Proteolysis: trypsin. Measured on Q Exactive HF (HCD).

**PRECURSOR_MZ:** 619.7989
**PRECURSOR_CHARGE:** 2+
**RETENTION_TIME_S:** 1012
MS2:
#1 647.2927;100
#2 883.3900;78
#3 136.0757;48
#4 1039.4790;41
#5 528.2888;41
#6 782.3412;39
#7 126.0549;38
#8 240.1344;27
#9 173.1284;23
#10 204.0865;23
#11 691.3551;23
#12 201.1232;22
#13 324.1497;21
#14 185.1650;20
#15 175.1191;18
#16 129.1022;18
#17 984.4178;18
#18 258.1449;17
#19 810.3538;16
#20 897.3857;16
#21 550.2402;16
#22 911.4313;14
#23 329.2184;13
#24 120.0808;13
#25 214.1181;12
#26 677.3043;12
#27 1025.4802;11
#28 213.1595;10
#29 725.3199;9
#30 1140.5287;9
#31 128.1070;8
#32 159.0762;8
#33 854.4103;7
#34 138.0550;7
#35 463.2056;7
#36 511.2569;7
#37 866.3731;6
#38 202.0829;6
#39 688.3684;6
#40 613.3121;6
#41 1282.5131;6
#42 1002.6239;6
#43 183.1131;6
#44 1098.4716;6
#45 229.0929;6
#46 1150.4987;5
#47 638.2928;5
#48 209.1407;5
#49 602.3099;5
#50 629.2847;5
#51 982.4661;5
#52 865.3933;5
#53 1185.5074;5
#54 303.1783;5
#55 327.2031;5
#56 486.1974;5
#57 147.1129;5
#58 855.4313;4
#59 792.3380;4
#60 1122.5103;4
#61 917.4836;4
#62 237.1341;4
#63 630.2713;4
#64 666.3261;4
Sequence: VNNGYYPQQR, 99%
PTMs: none
Molecular formula: C54H79N17O17
Monoisotopic mass: 1237.5840 Da
Error: -0.6 ppm
Explained intensity: 20%
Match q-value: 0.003
Observed mass: 1237.583 Da
Residues the ladder does not order: V1-N2, P7-Q8
Fragment matches: y1+ +R 175.1191, y2+ +Q 303.1783, y4+ +PQ 528.2888, y5+ +Y 691.3551, y6+ +Y 854.4103, y7+ +G 911.4313, y8+ +N 1025.4802, b2+ +VN 214.1181, y4-NH3+ 511.2569, y9-NH3+ 1122.5103, immonium Y 136.0757